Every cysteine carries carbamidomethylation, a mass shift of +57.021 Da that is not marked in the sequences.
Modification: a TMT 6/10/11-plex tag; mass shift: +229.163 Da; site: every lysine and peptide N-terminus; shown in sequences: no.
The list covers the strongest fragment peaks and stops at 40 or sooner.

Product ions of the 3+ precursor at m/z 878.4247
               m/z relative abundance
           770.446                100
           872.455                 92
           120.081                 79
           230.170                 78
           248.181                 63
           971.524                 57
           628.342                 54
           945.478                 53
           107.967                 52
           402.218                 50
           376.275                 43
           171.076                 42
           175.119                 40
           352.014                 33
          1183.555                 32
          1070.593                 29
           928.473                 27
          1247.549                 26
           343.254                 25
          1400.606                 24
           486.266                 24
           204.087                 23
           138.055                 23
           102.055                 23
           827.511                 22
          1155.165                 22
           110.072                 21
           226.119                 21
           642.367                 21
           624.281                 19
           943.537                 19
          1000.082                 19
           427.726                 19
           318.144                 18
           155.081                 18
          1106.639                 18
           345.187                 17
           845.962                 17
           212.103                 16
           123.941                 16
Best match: LSPDTEVVVGCPQCYLM[Oxidation]YTR (0.90)
PTMs: oxidation on M17; Molecular formula: C111[13C]4H182N27[15N]O36S3; Theoretical neutral mass: 2632.2538 Da; Intensity explained: 33%
Fragment assignments:
mz,ion
102.055,Imm-E
175.119,y1
230.170,intact tag
343.254,b1
624.281,y9++
642.367,b4
872.455,b6
971.524,b7
1070.593,b8
1183.555,y9-CH4SO
1247.549,y9
1400.606,y11-CH4SO

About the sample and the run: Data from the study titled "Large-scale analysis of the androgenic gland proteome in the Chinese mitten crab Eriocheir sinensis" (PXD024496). Sample species: Eriocheir sinensis. Conditions of this sample: material: androgenic gland. Proteins were subjected to digestion with trypsin. Mass spectrometer: Q Exactive HF. Fragmentation method: HCD.